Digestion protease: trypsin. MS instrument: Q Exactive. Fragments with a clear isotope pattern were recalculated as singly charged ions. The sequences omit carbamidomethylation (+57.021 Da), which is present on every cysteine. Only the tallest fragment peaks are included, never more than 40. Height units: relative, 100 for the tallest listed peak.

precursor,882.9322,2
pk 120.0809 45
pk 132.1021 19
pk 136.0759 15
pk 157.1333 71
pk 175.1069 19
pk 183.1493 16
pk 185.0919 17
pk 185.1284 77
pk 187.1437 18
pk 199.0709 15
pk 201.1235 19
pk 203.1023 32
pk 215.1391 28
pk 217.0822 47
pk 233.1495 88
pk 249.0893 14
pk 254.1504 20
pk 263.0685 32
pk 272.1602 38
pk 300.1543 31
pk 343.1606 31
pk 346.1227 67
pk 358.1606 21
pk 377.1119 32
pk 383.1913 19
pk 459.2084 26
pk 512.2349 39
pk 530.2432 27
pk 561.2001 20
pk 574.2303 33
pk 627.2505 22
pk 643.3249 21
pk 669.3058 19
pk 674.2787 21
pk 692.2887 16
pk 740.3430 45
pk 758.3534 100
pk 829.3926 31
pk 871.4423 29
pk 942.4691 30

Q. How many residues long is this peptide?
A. A total of 16 residues.

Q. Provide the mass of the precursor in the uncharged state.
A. With 1.00728 as the proton mass, (m/z − 1.00728) × 2 = 1763.850 Da.

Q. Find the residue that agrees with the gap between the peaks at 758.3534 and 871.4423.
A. The difference is 113.0889, which corresponds to leucine or isoleucine (L/I), residue mass 113.0841.

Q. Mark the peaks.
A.
  132.1021 y1 +L
  233.1495 y2 +T
  185.1284 b2 +AL
  272.1602 b3 +S
  530.2432 b5 +EE
  643.3249 b6 +L
  758.3534 b7 +D
  871.4423 b8 +L
  942.4691 b9 +A
  215.1391 y2-H2O
  692.2887 y6-H2O
  254.1504 b3-H2O
  383.1913 b4-H2O
  512.2349 b5-H2O
  740.3430 b7-H2O
  157.1333 a2
  175.1069 internal TT-CO
  185.0919 internal TT-H2O
  199.0709 internal SE-H2O
  201.1235 internal LS
  203.1023 internal TT
  217.0822 internal SE
  249.0893 internal M(+15.99)T
  263.0685 internal DM(+15.99)
  300.1543 internal DLA
  343.1606 internal LND
  346.1227 internal SEE
  358.1606 internal ELD
  377.1119 internal NDM(+15.99)
  459.2084 internal LSEE

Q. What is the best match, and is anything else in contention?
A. ALSEELDLALNDM(+15.99)TTL (0.99)

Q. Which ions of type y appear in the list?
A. y1 and y2.

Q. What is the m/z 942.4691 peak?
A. You are looking at b9 at m/z 942.4691, which corresponds to the first 9 residues (ALSEELDLA), charge 1+.

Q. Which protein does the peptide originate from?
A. Tropomyosin 2 (beta) (tpm2, Q6IQD7), residues 269 to 284.

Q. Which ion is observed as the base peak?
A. The peak at m/z 758.3534 is the ion b7, which here means the first 7 residues (ALSEELD), charge 1+.